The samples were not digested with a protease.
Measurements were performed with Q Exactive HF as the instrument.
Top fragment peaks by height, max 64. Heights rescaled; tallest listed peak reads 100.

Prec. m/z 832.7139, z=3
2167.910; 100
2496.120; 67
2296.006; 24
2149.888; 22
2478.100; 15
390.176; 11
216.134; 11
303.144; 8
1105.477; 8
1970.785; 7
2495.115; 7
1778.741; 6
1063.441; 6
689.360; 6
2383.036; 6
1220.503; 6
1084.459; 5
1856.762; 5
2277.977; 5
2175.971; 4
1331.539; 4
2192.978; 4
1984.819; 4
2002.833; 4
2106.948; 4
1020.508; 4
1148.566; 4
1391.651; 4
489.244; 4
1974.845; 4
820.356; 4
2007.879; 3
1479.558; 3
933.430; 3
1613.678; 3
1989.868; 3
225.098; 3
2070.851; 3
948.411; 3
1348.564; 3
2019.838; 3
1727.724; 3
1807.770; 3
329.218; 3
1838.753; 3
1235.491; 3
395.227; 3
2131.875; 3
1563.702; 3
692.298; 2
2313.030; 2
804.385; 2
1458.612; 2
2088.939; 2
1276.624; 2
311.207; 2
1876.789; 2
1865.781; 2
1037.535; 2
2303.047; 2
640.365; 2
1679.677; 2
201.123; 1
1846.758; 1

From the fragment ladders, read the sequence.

For precursor m/z 832.7139 and charge 3+: neutral mass 2495.120 Da.

Reading the y ions from the C-terminus, with water plus a proton (19.018) as the start:
y2 303.144: +284.126 = maybe F + H; order not shown
y3 390.176: +87.032 = S
y4 489.244: +99.068 = V
y6 689.360: +200.116 = maybe L/I + S, or T + V; order not shown
y7 804.385: +115.025 = D
y8 933.430: +129.045 = E
y10 1105.477: +172.047 = maybe D + G; order not shown
y11 1220.503: +115.026 = D
y12 1348.564: +128.061 = Q
y14 1613.678: +265.114 = maybe H + Q; order not shown
y15 1727.724: +114.046 = N
y16 1856.762: +129.038 = E
y18 2070.851: +214.089 = maybe D + V; order not shown
y19 2167.910: +97.059 = P
y20 2296.006: +128.096 = K
y21 2383.036: +87.030 = S
End of the y ladder to MH+: 113.09 = L/I

From the N-terminus, the b series, with one proton (1.007) as its origin:
b2 201.123: +200.116 = maybe L/I + S, or T + V; order not shown
b3 329.218: +128.095 = K
b ion 640.365: +311.147 = a stretch of undetermined residues
b ion 1020.508: +380.143 = a stretch of undetermined residues
b ion 1148.566: +128.058 = Q
b ion 1276.624: +128.058 = Q
b ion 1391.651: +115.027 = D
b ion 1563.702: +172.051 = maybe D + G; order not shown
b ion 1807.770: +244.068 = maybe D + E; order not shown
b ion 2007.879: +200.109 = maybe L/I + S, or T + V; order not shown
b ion 2106.948: +99.069 = V
From: last b ion; to: whole peptide (MH+ - H2O); difference: 371.17 = a stretch of undetermined residues

Given the precursor mass, the b ion at 1020.508 and the y ion at 1613.678 break bonds that are 137.05 apart: H

These steps get as far as LSKP<gap 214.089>ENHQQD<gap 172.051>ED<gap 200.109>VS<gap 284.126>, leaving the gaps open. Leu and Ile weigh the same, so both are written L.

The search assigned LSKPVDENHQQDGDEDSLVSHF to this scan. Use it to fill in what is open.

214.089: VD, 214.095 by calculation
172.051: GD, 172.048 by calculation
200.109: SL, 200.116 by calculation
284.126: HF, 284.127 by calculation
Calculated mass 2495.120 Da; observed 2495.120 Da.

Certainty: 99%
Fragment annotation: y2 at 303.14, y3 at 390.18, y4 at 489.24, y6 at 689.36, y7 at 804.39, y8 at 933.43, y10 at 1105.48, y11 at 1220.50, y12 at 1348.56, y14 at 1613.68, y15 at 1727.72, y16 at 1856.76, y18 at 2070.85, y19 at 2167.91, y19(2+) at 1084.46, y20 at 2296.01, y21 at 2383.04, b2 at 201.12, b3 at 329.22, b6 at 640.37, b9 at 1020.51, b10 at 1148.57, b11 at 1276.62, b12 at 1391.65, b14 at 1563.70, b16 at 1807.77, b18 at 2007.88, b19 at 2106.95, y12-NH3 at 1331.54, y13-H2O at 1458.61, y16-H2O at 1838.75, y19-H2O at 2149.89, y20-H2O at 2277.98, b3-H2O at 311.21, b17-H2O at 1876.79, b18-H2O at 1989.87, b19-H2O at 2088.94, b20-H2O at 2175.97, b21-H2O at 2313.03, prec at 2496.12, int. SK at 216.13, int. SH at 225.10, int. PVDENH at 692.30